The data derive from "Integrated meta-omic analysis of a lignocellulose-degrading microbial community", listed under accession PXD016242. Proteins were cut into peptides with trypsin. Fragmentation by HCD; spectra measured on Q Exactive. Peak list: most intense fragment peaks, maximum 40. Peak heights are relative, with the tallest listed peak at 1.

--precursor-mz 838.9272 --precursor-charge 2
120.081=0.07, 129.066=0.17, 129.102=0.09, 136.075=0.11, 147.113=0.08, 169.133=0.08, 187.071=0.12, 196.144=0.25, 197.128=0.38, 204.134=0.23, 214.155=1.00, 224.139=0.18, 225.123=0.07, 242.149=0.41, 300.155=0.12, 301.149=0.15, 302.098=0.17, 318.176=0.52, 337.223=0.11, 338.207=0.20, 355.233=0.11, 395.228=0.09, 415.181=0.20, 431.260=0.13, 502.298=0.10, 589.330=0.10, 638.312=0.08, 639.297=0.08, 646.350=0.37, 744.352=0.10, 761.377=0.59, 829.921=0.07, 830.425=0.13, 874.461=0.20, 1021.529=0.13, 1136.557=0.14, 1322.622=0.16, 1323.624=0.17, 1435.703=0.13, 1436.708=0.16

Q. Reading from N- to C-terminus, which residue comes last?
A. K, that is, lysine.

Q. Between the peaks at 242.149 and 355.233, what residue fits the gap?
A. Peak-to-peak difference 113.084; matches leucine or isoleucine (L/I), residue mass 113.084.

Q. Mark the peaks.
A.
y1	147.11
y2	204.13
y3	318.18
y4	431.26
y5	502.30
y6	589.33
y7	646.35
y8	761.38
y9	874.46
y10	1021.53
y11	1136.56
y13	1322.62
y14	1435.70
b2	242.15
b3	355.23
y1-H2O	129.10
y3-NH3	301.15
y8-NH3	744.35
b2-H2O	224.14
b2-NH3	225.12
b3-H2O	337.22
b3-NH3	338.21
b4-NH3	395.23
b6-H2O	638.31
b6-NH3	639.30
a2	214.16
parent-H2O^2	829.92
int(GE)	187.07
int(LGE)	300.16
int(GED)	302.10
int(LGED)	415.18
imm(F)	120.08
parent-H2O^2 13C	830.43
y13 13C	1323.62
y14 13C	1436.71

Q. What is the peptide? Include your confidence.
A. QILGEDFLN[Deamidated]GSAINGK (confident, 99%)

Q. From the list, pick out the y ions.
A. y1, y2, y3, y4, y5, y6, y7, y8, y9, y10, y11, y13 and y14.

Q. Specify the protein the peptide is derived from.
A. Extracellular solute-binding protein family 1 (Cst_c26520, L7VS50, Thermoclostridium stercorarium), residues 148 to 163.

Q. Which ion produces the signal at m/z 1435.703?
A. The peak at m/z 1435.703 comes from y14, that is, the last 14 residues (LGEDFLNGSAINGK), charge 1+.

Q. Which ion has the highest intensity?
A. m/z 214.155, ion a2, the first 2 residues (QI), charge 1+, minus CO.